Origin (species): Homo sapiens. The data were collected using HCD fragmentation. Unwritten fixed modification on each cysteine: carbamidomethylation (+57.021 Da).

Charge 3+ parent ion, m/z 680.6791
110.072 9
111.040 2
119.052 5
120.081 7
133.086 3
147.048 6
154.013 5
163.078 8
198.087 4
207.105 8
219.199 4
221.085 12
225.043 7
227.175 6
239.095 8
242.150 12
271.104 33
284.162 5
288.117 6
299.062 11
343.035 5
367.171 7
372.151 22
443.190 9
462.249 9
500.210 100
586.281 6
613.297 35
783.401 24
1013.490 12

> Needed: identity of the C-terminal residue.
The residue is aspartate (D).

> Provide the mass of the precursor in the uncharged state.
2039.015 Da, the result of (m/z minus 1.00728) times 3.

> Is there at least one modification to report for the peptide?
None to report.

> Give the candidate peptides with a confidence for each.
1. LQTENLQSLTEGLLGATHD (confidence 99%)

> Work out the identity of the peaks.
mz,ion
110.072,Imm-H
227.175,internal LL
242.150,b2
271.104,y2
288.117,internal TEG
367.171,internal GATH
372.151,y3
443.190,y4
500.210,y5
586.281,b5
613.297,y6
783.401,y8
1013.490,y10